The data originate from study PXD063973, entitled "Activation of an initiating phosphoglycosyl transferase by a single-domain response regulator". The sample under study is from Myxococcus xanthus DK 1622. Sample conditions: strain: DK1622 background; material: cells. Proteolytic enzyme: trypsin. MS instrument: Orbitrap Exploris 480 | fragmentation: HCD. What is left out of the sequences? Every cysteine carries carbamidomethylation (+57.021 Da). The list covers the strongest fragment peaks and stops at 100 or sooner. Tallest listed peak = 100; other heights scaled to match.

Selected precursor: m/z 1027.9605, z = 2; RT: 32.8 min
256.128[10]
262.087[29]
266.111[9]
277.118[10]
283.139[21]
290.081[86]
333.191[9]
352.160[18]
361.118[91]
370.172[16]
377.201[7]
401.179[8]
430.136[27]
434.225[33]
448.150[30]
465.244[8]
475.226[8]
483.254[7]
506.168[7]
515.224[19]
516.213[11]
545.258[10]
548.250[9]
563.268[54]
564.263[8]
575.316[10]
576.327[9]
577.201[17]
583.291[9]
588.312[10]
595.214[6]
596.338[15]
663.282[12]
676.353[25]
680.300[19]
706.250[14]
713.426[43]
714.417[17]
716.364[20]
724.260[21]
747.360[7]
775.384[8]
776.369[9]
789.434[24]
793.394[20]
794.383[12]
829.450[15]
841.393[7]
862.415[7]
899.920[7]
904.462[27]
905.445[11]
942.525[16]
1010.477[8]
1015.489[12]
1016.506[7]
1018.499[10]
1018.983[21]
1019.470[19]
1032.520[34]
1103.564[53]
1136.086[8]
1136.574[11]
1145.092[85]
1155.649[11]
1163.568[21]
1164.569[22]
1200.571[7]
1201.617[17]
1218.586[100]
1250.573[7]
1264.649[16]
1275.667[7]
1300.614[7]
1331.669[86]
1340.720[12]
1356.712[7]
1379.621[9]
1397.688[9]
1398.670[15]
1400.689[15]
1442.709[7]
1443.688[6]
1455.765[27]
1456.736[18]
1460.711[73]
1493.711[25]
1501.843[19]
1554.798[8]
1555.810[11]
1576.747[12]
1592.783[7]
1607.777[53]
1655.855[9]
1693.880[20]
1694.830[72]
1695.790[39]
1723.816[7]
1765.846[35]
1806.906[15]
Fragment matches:
| m/z | ion |
|---|---|
| 377.20 | y3 +TEK |
| 434.23 | y4 +G |
| 563.27 | y5 +E |
| 676.35 | y6 +I |
| 789.43 | y7 +L |
| 904.46 | y8 +D |
| 1032.52 | y9 +Q |
| 1103.56 | y10 +A |
| 1218.59 | y11 +D |
| 1331.67 | y12 +L |
| 1460.71 | y13 +E |
| 1607.78 | y14 +F |
| 1765.85 | y16 +AS |
| 290.08 | b2 +CE |
| 361.12 | b3 +A |
| 448.15 | b4 +S |
| 595.21 | b5 +F |
| 724.26 | b6 +E |
| 545.26 | y5-H2O |
| 1015.49 | y9-NH3 |
| 1200.57 | y11-H2O |
| 1442.71 | y13-H2O |
| 1443.69 | y13-NH3 |
| 430.14 | b4-H2O |
| 706.25 | b6-H2O |
| 262.09 | a2 |
| 277.12 | int. FE |
Call: CEASFELDAQDLIEGTEK
Conf.: 0.99
Elemental formula: C86H135N21O35S; Calculated monoisotopic mass: 2053.9150 Da; Precursor mass error: -4.2 ppm; Bond coverage: 14 of 17; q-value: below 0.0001
Looks chimeric with: NPASYFLPQGSIITVNDGDEIHPGEVIAK [z=3] - b3 283.14, b4 370.17, b6 680.30, b9 1018.50, y12 1264.65, y15 1592.78